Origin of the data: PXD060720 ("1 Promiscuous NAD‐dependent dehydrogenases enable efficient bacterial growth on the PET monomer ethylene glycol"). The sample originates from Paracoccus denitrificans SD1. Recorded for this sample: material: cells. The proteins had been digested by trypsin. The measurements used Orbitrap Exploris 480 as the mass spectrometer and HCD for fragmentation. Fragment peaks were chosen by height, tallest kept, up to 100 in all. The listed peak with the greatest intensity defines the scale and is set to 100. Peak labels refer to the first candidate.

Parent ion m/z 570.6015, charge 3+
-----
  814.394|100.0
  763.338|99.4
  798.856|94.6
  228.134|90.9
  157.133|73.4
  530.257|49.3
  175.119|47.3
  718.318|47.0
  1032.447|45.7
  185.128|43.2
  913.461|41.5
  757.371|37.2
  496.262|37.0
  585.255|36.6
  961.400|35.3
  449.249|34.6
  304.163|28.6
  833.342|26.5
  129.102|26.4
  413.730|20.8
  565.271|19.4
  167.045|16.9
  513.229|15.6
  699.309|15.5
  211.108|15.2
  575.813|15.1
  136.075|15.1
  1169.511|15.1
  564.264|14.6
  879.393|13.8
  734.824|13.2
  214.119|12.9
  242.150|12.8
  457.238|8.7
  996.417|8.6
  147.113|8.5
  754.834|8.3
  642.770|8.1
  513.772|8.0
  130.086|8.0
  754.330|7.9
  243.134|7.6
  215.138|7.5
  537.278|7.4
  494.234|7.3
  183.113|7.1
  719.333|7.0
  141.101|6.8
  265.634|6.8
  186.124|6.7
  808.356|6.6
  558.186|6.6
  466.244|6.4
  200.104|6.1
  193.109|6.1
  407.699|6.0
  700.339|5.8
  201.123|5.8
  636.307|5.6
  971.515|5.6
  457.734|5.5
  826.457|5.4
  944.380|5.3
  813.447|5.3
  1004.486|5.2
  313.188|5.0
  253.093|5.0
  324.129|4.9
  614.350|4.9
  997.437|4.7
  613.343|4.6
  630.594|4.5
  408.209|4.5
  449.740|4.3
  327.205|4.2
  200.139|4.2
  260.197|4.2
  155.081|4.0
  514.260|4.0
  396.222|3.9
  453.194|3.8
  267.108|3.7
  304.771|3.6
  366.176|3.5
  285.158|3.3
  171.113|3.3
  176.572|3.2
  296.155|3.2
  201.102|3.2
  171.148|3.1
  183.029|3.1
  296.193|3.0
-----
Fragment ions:
157.133: a2
175.119: y1
185.128: b2
200.104: internal-AQ
242.150: b3
253.093: internal-DH
265.634: y4^2
304.163: y2
313.188: b4
324.129: internal-DHA
366.176: internal-LDH
513.229: y4-NH3
530.257: y4
585.255: y10^2
642.770: y11^2
699.309: y12^2
718.318: y6
734.824: y13^2
754.330: y14-H2O^2
754.834: y14-NH3^2
763.338: y14^2
798.856: y15^2
833.342: y7
944.380: y8-NH3
961.400: y8
1032.447: y9
1169.511: y10
Match: IAGALDHAQDGMPEER
Reliability: firm
PTMs: none; Formula: C70H112N22O26S; Theoretical neutral mass: 1708.7839 Da; Intensity explained: 49%; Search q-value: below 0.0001; Source protein: Coenzyme A biosynthesis bifunctional protein CoaBC (coaBC, A1B934); Order not shown by the fragments: G11-M12, P13-E14